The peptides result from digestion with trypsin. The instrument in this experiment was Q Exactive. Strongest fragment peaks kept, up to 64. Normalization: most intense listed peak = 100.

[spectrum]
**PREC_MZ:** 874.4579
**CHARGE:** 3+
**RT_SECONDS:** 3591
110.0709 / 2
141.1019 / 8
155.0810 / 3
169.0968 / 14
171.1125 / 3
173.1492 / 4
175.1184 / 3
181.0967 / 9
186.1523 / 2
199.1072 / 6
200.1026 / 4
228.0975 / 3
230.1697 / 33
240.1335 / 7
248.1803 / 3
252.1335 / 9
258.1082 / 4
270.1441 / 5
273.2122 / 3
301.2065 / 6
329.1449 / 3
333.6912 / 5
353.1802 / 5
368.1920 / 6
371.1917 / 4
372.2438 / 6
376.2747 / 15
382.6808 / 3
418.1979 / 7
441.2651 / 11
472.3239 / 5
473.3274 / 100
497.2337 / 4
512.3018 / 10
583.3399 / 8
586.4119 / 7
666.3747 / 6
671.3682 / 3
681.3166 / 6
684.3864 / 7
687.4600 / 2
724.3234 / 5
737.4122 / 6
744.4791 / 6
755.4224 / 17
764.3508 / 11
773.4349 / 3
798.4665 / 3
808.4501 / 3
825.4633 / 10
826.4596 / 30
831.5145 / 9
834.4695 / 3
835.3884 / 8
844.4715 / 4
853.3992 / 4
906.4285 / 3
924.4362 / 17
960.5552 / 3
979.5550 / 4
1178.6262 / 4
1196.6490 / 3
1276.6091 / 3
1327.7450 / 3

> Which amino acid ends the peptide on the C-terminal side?
Lysine, K.

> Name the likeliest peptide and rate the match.
[+229.1629]-AAS[+79.9663]AATAAPTATPAAQESGTIPK[+229.1629]
ID confidence: 99%
Also possible: -

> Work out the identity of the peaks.
m/z 141.1019: internal-AP-CO
m/z 169.0968: internal-AP
m/z 171.1125: internal-PT-CO
m/z 181.0967: internal-PT-H2O
m/z 199.1072: internal-PT
m/z 200.1026: internal-AQ
m/z 230.1697: whole tag
m/z 240.1335: internal-AAP
m/z 252.1335: internal-APT-H2O
m/z 258.1082: internal-QE
m/z 270.1441: internal-APT
m/z 273.2122: a1
m/z 301.2065: b1
m/z 329.1449: internal-AQE
m/z 368.1920: internal-PAAQ
m/z 371.1917: internal-PTAT
m/z 372.2438: b2
m/z 376.2747: y1
m/z 441.2651: b3-H3PO4
m/z 473.3274: y2
m/z 497.2337: internal-PAAQE
m/z 512.3018: b4-H3PO4
m/z 583.3399: b5-H3PO4
m/z 586.4119: y3
m/z 681.3166: b5
m/z 684.3864: b6-H3PO4
m/z 687.4600: y4
m/z 744.4791: y5
m/z 755.4224: b7-H3PO4
m/z 764.3508: b6-H2O
m/z 826.4596: b8-H3PO4
m/z 831.5145: y6
m/z 835.3884: b7-H2O
m/z 853.3992: b7
m/z 906.4285: b8-H2O
m/z 924.4362: b8
m/z 960.5552: y7
m/z 1196.6490: b12-H3PO4
m/z 1276.6091: b12-H2O
m/z 1327.7450: y11

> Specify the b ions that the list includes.
b1, b2, b5, b7 and b8.

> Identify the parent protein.
Alkyldihydroxyacetonephosphate synthase, peroxisomal (AGPS, O00116), residues 63 to 85.